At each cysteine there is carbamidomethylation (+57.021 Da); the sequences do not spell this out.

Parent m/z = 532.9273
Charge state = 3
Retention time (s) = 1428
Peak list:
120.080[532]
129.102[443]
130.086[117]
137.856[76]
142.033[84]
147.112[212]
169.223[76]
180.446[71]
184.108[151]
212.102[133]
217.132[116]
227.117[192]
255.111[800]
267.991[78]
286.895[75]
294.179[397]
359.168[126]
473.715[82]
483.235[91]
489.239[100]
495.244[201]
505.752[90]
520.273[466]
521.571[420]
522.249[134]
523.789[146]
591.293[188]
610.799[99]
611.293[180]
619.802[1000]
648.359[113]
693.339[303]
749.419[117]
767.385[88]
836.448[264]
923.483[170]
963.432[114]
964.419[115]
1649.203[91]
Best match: NPFGGNSSSTKPEFK
Est. probability: 0.99
Competing matches: none close
Mods: none
Molecular formula: C70H105N19O24
Monoisotopic mass: 1595.7580 Da
Mass error: +1.3 ppm
Intensity explained: 62%
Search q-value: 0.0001
Source protein: RNA helicase (ddx-19, Q22308)
Species: Caenorhabditis elegans
Neutral mass: 1595.760 Da
Identified fragments:
- 120.080: immonium F
- 129.102: y1-H2O
- 130.086: y1-NH3
- 147.112: y1
- 184.108: a2
- 212.102: b2
- 294.179: y2
- 359.168: b3
- 505.752: y9(2+)
- 520.273: y4
- 591.293: y11(2+)
- 610.799: y12-H2O(2+)
- 611.293: y12-NH3(2+)
- 619.802: y12(2+)
- 648.359: y5
- 693.339: y13(2+)
- 749.419: y6
- 836.448: y7
- 923.483: y8

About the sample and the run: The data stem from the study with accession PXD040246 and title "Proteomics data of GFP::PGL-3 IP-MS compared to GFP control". Sample: Caenorhabditis elegans. The sample: material: embryos; treatment: heat stress (26 °C); extract: GFP-Trap immunoprecipitation. The proteins were cleaved with trypsin. Peptides were fragmented with HCD and the spectra were recorded on Orbitrap Exploris 480.